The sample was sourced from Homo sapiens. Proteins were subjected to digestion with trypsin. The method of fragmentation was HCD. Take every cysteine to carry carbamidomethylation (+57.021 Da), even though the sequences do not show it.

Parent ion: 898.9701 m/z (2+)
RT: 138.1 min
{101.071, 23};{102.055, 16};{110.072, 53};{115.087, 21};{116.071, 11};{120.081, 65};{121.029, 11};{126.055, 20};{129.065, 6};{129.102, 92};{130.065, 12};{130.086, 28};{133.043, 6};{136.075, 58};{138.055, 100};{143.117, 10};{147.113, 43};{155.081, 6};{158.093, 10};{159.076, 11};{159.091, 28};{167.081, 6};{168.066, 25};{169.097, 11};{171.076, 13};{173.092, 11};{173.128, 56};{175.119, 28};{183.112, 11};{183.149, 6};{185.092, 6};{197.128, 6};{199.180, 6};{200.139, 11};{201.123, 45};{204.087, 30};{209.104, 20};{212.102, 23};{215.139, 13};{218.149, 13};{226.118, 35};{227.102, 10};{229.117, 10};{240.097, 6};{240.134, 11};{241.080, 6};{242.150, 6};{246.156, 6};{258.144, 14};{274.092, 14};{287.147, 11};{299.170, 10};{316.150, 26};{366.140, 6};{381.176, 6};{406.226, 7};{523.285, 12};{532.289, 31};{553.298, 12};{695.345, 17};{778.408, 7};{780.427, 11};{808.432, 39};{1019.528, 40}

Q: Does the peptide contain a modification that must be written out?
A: No, none to report.

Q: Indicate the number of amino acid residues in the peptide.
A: Residues: 15.

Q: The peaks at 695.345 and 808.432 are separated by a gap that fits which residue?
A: It works out to 113.087, which fits leucine or isoleucine (L/I) (residue mass 113.084).

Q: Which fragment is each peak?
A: 101.071 is immonium Q; 120.081 is immonium F; 129.102 is y1-H2O; 130.086 is y1-NH3; 136.075 is immonium Y; 147.113 is y1; 200.139 is y2-H2O; 201.123 is y2-NH3; 218.149 is y2; 287.147 is b2-NH3; 406.226 is y4; 532.289 is b4; 553.298 is y5; 695.345 is b5; 778.408 is y7; 808.432 is b6; 1019.528 is b8

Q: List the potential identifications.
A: FRLDYLPNPQFSTAK
Chance of being right: 0.99

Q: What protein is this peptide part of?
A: Plexin-D1 (PLXND1, Q9Y4D7), residues 1168 to 1182.

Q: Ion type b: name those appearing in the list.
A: b4, b5, b6 and b8.